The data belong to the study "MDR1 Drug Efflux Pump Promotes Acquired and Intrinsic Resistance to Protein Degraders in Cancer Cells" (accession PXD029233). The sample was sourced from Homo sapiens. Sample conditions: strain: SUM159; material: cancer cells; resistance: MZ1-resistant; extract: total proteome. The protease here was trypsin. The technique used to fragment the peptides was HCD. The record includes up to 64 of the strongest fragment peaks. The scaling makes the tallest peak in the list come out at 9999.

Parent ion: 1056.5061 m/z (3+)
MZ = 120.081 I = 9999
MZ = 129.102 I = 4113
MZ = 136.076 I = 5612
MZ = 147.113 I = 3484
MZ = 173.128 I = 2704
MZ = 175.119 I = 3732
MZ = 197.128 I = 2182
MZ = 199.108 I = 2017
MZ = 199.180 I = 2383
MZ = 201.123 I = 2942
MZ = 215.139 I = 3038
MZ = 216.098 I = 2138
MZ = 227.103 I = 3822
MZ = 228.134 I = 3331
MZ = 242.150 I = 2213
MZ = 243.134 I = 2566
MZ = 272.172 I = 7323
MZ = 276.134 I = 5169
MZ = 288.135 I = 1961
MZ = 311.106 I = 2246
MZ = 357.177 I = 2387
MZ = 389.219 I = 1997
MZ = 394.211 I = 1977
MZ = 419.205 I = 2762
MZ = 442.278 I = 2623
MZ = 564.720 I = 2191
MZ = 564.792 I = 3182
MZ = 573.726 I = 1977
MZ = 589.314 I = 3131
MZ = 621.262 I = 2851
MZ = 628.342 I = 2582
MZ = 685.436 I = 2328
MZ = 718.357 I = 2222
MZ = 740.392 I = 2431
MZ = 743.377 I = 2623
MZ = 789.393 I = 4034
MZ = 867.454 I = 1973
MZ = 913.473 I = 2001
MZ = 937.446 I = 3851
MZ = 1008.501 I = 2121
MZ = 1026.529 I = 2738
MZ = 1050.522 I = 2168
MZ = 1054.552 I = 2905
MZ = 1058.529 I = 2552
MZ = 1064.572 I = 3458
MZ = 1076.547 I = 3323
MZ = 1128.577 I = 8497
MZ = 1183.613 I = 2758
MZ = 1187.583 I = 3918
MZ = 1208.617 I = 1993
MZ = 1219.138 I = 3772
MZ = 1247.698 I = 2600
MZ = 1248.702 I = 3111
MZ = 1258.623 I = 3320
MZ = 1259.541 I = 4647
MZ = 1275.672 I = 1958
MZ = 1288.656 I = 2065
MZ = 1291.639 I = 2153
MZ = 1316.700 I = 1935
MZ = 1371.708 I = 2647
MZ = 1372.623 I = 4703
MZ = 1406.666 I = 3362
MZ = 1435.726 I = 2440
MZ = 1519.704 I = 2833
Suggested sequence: QRDSEMGQQSLLFQIDYPEIAEGIM(ox)PR (prob. 0.90)
Modifications: oxidation on M25; Monoisotopic mass: 3166.5063 Da; Mass error: -3.1 ppm; Intensity explained: 33%; Bonds covered: 10 of 26; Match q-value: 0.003; From protein: Splicing factor 3A subunit 2 (SF3A2, Q15428); Taxon: Homo sapiens
Peak identities:
ion	m/z
imm. F	120.081
imm. Y	136.076
y1	175.119
y2	272.172
int. QID	357.177
int. LFQ	389.219
y3	419.205
y10 2+	564.792
y5	589.314
y6	718.357
y7	789.393
y18 2+	1054.552
y10-CH4SO	1064.572
y10	1128.577
y11	1291.639
y12	1406.666